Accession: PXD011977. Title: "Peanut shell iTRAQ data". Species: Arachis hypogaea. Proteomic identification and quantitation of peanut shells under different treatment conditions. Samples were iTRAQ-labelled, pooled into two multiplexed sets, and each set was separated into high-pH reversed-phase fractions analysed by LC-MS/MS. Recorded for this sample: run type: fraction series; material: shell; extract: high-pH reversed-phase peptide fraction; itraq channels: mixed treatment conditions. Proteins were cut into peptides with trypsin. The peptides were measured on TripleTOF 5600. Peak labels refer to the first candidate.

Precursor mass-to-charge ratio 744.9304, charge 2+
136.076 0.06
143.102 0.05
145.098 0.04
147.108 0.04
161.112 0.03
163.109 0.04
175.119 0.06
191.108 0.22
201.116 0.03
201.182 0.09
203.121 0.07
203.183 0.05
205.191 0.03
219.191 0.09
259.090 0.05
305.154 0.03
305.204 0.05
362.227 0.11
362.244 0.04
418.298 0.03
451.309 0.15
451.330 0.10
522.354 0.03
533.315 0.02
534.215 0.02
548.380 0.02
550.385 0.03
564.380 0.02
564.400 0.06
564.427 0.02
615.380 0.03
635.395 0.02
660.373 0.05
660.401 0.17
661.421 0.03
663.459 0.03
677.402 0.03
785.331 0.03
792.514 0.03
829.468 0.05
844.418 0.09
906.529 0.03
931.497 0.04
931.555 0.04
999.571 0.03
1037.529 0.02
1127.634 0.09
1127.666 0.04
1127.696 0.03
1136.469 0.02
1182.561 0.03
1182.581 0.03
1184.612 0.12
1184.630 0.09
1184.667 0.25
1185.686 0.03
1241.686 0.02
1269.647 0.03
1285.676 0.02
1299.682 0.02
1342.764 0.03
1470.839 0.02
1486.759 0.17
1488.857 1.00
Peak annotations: 175.119 y1, 615.380 b4, 660.401 y6, 829.468 b6, 999.571 b8, 1127.634 y11, 1488.857 parent
Best hit: (itraq8)-GPVGVDGLLTTR
Assignment confidence: 0.90
PTMs: an iTRAQ 8-plex tag on the N-terminus | Theoretical neutral mass: 1487.8614 Da | Intensity explained: 32% | Bond coverage: 5 of 11 | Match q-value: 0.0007 | Neutral mass: 1487.846 Da | Stretches of unproven order: P2-G4, V5-D6, G7-L8, L9-T11